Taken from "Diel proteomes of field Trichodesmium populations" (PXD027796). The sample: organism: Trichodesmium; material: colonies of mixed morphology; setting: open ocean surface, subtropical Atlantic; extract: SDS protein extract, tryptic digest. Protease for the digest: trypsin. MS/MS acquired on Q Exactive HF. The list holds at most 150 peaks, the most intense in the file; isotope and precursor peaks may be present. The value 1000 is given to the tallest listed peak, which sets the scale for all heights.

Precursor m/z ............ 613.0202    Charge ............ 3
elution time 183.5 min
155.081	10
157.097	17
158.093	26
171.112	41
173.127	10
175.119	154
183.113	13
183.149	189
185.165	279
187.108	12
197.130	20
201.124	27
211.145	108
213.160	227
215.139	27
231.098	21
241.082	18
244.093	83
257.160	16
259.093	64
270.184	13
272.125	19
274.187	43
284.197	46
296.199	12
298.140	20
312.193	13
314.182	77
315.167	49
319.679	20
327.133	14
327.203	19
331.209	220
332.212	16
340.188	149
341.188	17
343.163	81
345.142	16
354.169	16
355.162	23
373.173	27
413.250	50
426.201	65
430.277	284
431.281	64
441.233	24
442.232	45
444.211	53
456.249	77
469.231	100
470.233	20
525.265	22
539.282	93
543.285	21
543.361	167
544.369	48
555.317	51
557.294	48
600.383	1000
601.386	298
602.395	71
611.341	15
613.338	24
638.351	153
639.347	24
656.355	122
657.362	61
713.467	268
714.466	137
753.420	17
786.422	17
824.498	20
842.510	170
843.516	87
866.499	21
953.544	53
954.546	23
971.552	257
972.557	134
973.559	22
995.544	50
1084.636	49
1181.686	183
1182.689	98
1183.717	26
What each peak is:
157.097,internal VG
158.093,y1-NH3
171.112,internal VA
173.127,internal VT-CO
175.119,y1
183.113,internal VT-H2O
183.149,internal PI-CO
185.165,a2
201.124,internal VT
211.145,internal PI
213.160,b2
231.098,internal EE-CO
241.082,internal EE-H2O
244.093,internal AGD
257.160,y2-NH3
259.093,internal EE
272.125,internal GDV
274.187,y2
284.197,b3
312.193,internal TPI
314.182,y3-NH3
327.203,internal GLVG
331.209,y3
332.212,y3+i
340.188,internal PIE
341.188,internal PIE+i
343.163,internal VAGD
373.173,internal GDVT
413.250,y4-NH3
430.277,y4
431.281,y4+i
441.233,internal TPIE
456.249,b5
469.231,internal PIEE
470.233,internal PIEE+i
543.361,y5
544.369,y5+i
555.317,b6
600.383,y6
601.386,y6+i
602.395,y6+2i
638.351,b7-H2O
656.355,b7
657.362,b7+i
713.467,y7
714.466,y7+i
753.420,b8
824.498,y8-H2O
842.510,y8
843.516,y8+i
866.499,b9
953.544,y9-H2O
954.546,y9-H2O+i
971.552,y9
972.557,y9+i
973.559,y9+2i
995.544,b10
1084.636,y10
1181.686,y11
1182.689,y11+i
Candidates, best first:
1. IVAGDVTPIEEIGLVGVR 99%
Elemental formula: C82H141N21O26; Calculated mass: 1836.0357 Da; Share of listed intensity explained: 90%; Neutral mass: 1836.039 Da; Termini: one end was not made by the enzyme